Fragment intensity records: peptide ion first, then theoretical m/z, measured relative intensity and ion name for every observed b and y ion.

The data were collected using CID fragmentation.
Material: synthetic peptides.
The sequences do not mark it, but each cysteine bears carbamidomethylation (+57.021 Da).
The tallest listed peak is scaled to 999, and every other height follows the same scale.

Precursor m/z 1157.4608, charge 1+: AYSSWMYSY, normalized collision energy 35
322.140 4 b3
409.172 10 b4
432.177 47 y3
563.217 129 y4
595.251 142 b5
726.292 606 b6
749.296 136 y5
836.328 103 y6
889.355 999 b7
923.360 166 y7
976.387 839 b8
1086.424 10 y8

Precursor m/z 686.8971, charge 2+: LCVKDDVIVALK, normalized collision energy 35
260.197 200 y2
274.122 381 b2
331.234 333 y3
366.173 43 b6^2
373.190 407 b3
379.245 16 y7^2
430.302 258 y4
472.250 471 b8^2
500.806 147 y9^2
501.285 231 b4
521.784 483 b9^2
543.386 211 y5
550.340 304 y10^2
557.302 389 b10^2
616.312 363 b5
630.355 907 y11^2
642.455 456 y6
731.339 173 b6
757.482 229 y7
830.408 161 b7
872.509 965 y8
943.492 395 b8
1000.604 999 y9
1042.560 201 b9
1099.672 785 y10
1113.597 476 b10
1226.681 300 b11

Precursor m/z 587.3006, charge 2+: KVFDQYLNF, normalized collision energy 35
166.086 35 y1
228.171 84 b2
280.129 446 y2
375.239 133 b3
391.198 98 b6^2
393.213 106 y3
447.740 128 b7^2
490.266 165 b4
504.761 323 b8^2
556.277 367 y4
618.325 231 b5
684.335 57 y5
781.388 370 b6
799.362 97 y6
894.472 999 b7
946.430 54 y7
1008.515 748 b8
1045.499 4 y8

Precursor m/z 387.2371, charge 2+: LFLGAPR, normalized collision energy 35
175.119 2 y1
257.161 36 y5^2
261.160 597 b2
272.172 25 y2
330.695 19 y6^2
343.209 32 y3
374.244 200 b3
400.230 395 y4
431.265 16 b4
502.302 17 b5
513.314 999 y5
599.355 1 b6
660.383 30 y6

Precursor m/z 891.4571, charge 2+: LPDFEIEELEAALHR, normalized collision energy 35
312.178 118 y2
326.171 53 b3
405.235 26 y7^2
425.262 195 y3
469.756 51 y8^2
473.239 113 b4
496.299 321 y4
534.278 43 y9^2
567.336 529 y5
602.282 340 b5
655.341 81 y11^2
696.379 603 y6
715.366 203 b6
728.875 334 y12^2
786.389 476 y13^2
804.401 88 b14^2
809.463 617 y7
834.915 992 y14^2
844.409 291 b7
938.505 476 y8
973.451 209 b8
1067.548 999 y9
1086.535 181 b9
1180.632 652 y10
1215.578 150 b10
1286.615 146 b11
1309.675 279 y11
1357.652 107 b12
1456.743 85 y12
1470.736 42 b13
1571.770 108 y13
1607.795 231 b14
1668.823 6 y14

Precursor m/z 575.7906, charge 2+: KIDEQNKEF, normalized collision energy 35
166.086 26 y1
242.186 49 b2
269.137 1 y4^2
295.129 44 y2
333.166 1 y5^2
357.213 182 b3
364.682 3 b6^2
397.688 10 y6^2
423.224 82 y3
428.730 35 b7^2
455.201 4 y7^2
486.256 105 b4
493.251 999 b8^2
537.267 81 y4
614.314 50 b5
665.325 66 y5
728.357 152 b6
794.368 199 y6
856.452 570 b7
909.395 347 y7
985.495 28 b8
1022.479 219 y8

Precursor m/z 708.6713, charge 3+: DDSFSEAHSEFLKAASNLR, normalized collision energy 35
231.061 24 b2
245.143 2 y4^2
280.661 1 y5^2
288.203 8 y2
316.180 3 y6^2
318.093 39 b3
380.227 53 y7^2
402.246 23 y3
436.769 31 y8^2
445.170 2 b8^2
465.162 9 b4
489.278 77 y4
510.303 65 y9^2
552.194 16 b5
553.207 7 b10^2
560.315 169 y5
574.825 29 y10^2
626.741 143 b11^2
631.352 368 y6
681.236 19 b6
683.283 21 b12^2
686.870 175 y12^2
722.389 180 y13^2
747.331 18 b13^2
752.273 15 b7
759.447 128 y7
782.849 81 b14^2
786.910 140 y14^2
818.368 35 b15^2
830.426 999 y15^2
872.531 38 y8
889.332 45 b8
903.960 318 y16^2
918.905 8 b17^2
947.476 222 y17^2
975.447 15 b18^2
976.364 12 b9
1019.600 23 y9
1105.407 42 b10
1148.642 15 y10
1235.674 29 y11
1252.475 42 b11
1365.559 89 b12
1372.733 2 y12
1493.654 2 b13
1635.729 1 b15